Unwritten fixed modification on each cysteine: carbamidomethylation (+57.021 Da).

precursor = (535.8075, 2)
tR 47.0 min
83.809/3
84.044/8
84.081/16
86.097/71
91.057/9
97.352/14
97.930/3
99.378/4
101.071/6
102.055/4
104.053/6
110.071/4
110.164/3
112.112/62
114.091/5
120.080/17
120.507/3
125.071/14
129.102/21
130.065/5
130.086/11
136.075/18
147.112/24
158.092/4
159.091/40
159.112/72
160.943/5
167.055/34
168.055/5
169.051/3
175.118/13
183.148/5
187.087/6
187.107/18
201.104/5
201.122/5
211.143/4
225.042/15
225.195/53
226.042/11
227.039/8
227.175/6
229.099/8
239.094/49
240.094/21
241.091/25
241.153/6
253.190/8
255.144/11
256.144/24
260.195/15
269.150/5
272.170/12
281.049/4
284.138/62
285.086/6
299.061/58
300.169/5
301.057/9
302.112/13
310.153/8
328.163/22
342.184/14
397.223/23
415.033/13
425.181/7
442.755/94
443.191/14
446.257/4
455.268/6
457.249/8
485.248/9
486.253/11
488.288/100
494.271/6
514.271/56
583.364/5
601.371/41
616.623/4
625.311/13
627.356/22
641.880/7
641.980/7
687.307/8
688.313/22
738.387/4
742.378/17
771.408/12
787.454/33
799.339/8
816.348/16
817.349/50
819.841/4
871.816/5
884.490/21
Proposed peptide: SVPWIPMLK
How sure: firm, 99%
Molecular formula: C52H83N11O11S
Calculated monoisotopic mass: 1069.5994 Da
Precursor error: +1.0 ppm
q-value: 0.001
Stretches of unproven order: S1-V2, P6-M7
Fragment assignments: 84.081 imm. K-NH3 | 86.097 imm. L/I | 104.053 imm. M | 129.102 y1-H2O | 130.086 y1-NH3 | 147.112 y1 | 159.091 imm. W | 159.112 a2 | 187.107 b2 | 260.195 y2 | 342.184 IPM internal | 397.223 PWI internal | 442.755 y7²⁺ | 455.268 IPML internal | 488.288 y4 | 494.271 PWIP internal | 601.371 y5 | 625.311 PWIPM internal | 787.454 y6

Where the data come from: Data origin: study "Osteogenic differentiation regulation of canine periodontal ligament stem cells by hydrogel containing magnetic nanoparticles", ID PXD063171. Sample: Canis lupus lupus. The sample: material: periodontal ligament stem cells. Proteolysis: trypsin. Instrument = Q Exactive.